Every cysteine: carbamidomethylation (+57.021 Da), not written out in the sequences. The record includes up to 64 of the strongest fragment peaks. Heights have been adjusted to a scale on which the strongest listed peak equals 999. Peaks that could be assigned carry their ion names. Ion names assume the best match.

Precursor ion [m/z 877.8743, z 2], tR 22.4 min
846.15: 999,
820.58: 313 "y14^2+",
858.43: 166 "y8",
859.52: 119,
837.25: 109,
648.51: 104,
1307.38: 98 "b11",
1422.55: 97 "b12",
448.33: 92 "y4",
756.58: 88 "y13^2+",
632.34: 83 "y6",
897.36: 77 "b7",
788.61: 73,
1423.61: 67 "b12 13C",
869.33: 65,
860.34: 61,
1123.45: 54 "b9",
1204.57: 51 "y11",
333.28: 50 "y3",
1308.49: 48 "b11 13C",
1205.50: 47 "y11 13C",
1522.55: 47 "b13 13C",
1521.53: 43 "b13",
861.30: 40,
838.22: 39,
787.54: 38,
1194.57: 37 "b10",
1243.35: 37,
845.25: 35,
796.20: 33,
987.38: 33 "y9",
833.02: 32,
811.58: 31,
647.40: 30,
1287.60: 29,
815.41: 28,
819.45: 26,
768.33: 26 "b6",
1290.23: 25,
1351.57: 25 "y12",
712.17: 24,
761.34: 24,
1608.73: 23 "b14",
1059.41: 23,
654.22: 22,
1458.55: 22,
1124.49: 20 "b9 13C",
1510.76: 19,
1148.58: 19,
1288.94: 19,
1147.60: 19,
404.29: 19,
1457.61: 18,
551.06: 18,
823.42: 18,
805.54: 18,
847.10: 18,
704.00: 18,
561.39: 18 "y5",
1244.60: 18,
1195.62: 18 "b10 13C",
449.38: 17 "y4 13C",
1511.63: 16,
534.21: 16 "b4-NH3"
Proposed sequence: DKCM(ox)GCEPEAIDVSK (prob. 99%)
Modifications: oxidation on M4
Elemental formula: C69H115N19O28S3
Error: +1.1 ppm
Bonds covered: 12 of 14
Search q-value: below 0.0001
Neutral mass: 1753.734 Da
Residues the ladder does not order: G5-C6, P8-E9

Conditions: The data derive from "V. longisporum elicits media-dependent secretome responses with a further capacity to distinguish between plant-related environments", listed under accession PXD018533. Organism: Verticillium longisporum. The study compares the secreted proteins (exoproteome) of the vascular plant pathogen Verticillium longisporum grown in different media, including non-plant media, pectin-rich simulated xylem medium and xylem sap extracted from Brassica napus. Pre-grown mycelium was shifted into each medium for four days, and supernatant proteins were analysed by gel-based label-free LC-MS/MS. Sample details: strain: Vl43; material: culture supernatant (exoproteome); medium: simulated xylem medium; time: 4 days in test medium after 4 days pre-culture. Enzyme: trypsin. The peptide ions were fragmented by CID; the mass spectrometer was LTQ Orbitrap Velos. Low-resolution MS/MS; allow 0.5 m/z on fragment masses.